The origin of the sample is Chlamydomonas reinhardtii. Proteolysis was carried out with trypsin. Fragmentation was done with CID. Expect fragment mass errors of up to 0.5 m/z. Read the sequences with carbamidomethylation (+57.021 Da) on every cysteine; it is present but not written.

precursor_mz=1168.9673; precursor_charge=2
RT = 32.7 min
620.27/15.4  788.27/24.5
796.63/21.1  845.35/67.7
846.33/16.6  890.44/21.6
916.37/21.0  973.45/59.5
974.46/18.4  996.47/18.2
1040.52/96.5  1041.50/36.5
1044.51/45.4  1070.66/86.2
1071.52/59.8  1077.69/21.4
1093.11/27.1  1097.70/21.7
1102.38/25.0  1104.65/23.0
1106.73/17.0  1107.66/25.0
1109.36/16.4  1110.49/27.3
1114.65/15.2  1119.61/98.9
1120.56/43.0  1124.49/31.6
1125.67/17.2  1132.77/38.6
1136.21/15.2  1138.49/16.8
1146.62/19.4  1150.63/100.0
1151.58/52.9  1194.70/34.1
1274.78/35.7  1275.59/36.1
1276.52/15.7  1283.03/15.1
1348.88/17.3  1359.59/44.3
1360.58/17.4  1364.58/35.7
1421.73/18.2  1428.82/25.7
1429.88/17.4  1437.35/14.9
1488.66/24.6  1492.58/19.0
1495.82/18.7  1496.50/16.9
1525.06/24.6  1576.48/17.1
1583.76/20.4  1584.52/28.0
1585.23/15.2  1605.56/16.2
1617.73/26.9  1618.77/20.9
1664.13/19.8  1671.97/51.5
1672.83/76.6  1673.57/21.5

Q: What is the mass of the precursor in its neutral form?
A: 2335.920 Da, calculated as (m/z − 1.00728) × 2.

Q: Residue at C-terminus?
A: K, that is, lysine.

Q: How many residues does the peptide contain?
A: It has 23 residues.

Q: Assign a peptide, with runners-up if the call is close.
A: QEEADFEEGEEAGAGPADDGGEK
Confidence in the match: 99%
Runners-up: none

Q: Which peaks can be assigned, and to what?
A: 620.27: y6, 788.27: y8, 845.35: y9, 846.33: y9 13C, 916.37: y10, 973.45: y11, 974.46: y11 13C, 1040.52: y21²⁺, 1044.51: y12, 1359.59: y15, 1360.58: y15 13C, 1364.58: b12, 1488.66: y16, 1492.58: b14, 1617.73: y17, 1618.77: y17 13C

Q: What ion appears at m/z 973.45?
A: m/z 973.45 is due to y11, that is, the last 11 residues (GAGPADDGGEK), charge 1+.

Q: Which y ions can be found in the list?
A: y6, y8, y9, y10, y11, y12, y15, y16, y17 and y21.